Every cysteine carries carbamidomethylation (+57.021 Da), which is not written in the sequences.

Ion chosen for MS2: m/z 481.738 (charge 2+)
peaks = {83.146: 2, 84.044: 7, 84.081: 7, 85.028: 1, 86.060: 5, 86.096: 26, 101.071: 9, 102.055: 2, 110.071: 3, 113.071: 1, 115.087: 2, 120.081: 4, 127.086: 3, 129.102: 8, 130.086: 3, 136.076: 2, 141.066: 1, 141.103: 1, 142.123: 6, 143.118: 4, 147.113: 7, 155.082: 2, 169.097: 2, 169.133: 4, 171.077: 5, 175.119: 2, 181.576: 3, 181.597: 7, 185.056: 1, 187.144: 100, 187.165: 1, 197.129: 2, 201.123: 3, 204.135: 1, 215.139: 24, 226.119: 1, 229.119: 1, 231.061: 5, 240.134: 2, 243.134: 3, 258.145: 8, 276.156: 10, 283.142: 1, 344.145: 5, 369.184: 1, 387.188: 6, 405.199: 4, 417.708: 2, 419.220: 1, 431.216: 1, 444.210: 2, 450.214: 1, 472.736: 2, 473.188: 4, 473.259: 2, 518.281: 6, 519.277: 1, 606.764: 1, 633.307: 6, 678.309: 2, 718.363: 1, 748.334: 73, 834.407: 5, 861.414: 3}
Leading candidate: TIDDLEEK
Probability correct: 99%
Calculated mass: 961.4604 Da | Bond coverage: 7 of 7 | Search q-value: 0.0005 | From protein: Tropomyosin alpha-4 chain (TPM4, P67936) | Position in protein: 216-223 | Taxon: Homo sapiens | Observed mass: 961.461 Da
Marked peaks:
m/z 147.113: y1
m/z 276.156: y2
m/z 405.199: y3
m/z 518.281: y4
m/z 633.307: y5
m/z 748.334: y6
m/z 861.414: y7
m/z 431.216: y7²⁺
m/z 215.139: b2
m/z 129.102: y1-H2O
m/z 130.086: y1-NH3
m/z 258.145: y2-H2O
m/z 387.188: y3-H2O
m/z 197.129: b2-H2O
m/z 187.144: a2
m/z 472.736: precursor-H2O²⁺
m/z 201.123: int ID-CO
m/z 229.119: int ID
m/z 231.061: int DD
m/z 243.134: int LE
m/z 344.145: int IDD
m/z 473.188: int DDLE
m/z 84.044: imm(E-H2O)
m/z 84.081: imm(K-NH3)
m/z 86.096: imm(L/I)
m/z 102.055: imm(E)

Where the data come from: The sample under study is from Homo sapiens. Recorded for this sample: material: sural nerve tissue, fresh frozen; extract: 8 M urea, Bioruptor sonication. Cleavage enzyme: trypsin. How were the spectra acquired? On Orbitrap Eclipse, using HCD.